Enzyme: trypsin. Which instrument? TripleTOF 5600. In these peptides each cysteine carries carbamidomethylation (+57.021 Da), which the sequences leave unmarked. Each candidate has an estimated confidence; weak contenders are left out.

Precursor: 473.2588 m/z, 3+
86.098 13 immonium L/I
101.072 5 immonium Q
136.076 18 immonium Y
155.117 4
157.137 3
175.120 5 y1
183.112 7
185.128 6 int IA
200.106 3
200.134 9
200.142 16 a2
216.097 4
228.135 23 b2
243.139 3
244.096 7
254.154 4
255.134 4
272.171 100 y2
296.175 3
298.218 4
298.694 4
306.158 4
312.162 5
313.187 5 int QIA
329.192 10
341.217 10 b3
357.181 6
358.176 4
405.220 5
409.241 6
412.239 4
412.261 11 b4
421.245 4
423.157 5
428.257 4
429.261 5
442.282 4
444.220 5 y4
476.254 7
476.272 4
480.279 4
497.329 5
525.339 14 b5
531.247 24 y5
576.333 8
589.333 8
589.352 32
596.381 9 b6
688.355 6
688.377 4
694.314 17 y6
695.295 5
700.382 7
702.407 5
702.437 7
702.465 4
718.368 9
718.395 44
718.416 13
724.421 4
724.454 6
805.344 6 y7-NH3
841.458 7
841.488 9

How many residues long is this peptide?
13 residues in total.

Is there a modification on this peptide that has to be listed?
No, there is none to report.

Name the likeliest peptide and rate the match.
VQIALAQYSGDPR
Confidence: 90%

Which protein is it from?
Collagen alpha-1(XII) chain (COL12A1, Q99715), residues 1236 to 1248.

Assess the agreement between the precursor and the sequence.
theoretical_mz=473.2527; error=+13.0 ppm.